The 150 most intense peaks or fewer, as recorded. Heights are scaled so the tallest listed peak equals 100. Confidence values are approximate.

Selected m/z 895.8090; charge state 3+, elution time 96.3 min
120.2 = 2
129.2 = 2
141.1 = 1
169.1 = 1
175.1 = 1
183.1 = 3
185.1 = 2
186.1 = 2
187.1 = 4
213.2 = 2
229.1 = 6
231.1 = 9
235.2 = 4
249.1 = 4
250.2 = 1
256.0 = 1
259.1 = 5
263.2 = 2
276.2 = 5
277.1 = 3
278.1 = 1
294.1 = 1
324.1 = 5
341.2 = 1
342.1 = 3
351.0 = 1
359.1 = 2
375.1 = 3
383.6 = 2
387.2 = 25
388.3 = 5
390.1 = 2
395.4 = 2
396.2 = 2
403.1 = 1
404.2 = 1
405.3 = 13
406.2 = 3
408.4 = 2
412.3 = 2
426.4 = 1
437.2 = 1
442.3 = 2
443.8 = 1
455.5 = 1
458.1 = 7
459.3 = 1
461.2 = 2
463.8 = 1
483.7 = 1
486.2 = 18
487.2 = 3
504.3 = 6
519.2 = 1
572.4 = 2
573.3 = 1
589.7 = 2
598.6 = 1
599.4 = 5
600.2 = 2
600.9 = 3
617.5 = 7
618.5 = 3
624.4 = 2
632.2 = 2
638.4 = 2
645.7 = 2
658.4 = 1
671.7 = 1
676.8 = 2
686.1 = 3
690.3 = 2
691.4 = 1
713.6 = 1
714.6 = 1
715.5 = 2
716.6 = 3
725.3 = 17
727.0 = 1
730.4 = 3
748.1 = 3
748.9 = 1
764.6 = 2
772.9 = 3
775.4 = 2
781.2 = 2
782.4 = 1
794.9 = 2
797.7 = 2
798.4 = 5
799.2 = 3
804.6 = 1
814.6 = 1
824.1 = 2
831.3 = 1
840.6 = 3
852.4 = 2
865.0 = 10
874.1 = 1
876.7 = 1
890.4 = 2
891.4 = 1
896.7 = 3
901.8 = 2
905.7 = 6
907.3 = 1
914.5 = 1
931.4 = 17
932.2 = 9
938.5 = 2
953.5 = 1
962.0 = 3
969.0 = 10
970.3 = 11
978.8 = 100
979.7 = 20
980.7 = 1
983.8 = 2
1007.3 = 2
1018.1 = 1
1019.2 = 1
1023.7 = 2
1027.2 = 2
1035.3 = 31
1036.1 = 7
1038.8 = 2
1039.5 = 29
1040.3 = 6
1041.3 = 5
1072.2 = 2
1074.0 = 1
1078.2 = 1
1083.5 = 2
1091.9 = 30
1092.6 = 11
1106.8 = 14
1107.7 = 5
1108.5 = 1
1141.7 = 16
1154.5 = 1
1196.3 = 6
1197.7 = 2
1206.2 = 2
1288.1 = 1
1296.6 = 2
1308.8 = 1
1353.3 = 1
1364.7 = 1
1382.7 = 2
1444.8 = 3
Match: EFQVLLPANELEDRLNTELSNIK
Assignment confidence: highly likely, 90%
Molecular formula: C118H193N31O40; Organism: Methylorubrum extorquens; Precursor neutral mass: 2684.405 Da; Order taken from the database: E1-Q3, P7-E10, E12-L19, S20-K23
Assigned peaks: 978.8 y17 2+ | 1035.3 y18 2+ | 1091.9 y19 2+ | 387.2 b3-H2O | 486.2 b4-H2O | 1141.7 b10 | 405.3 b3 | 231.1 y4 2+ | 617.5 b5 | 504.3 b4 | 599.4 b5-H2O | 259.1 b2-H2O | 249.1 a2 | 618.5 b5 isotope | 406.2 b3 isotope | 730.4 b6 | 716.6 y12 2+

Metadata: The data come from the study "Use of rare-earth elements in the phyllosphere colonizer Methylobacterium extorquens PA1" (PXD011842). Sampled organism(s): Methylorubrum extorquens PA1. The sample: strain: PA1; material: bacterial cells. The proteins were cleaved with trypsin. The peptide ions were fragmented by HCD; the mass spectrometer was Orbitrap Fusion. Low-resolution MS/MS; allow 0.5 m/z on fragment masses.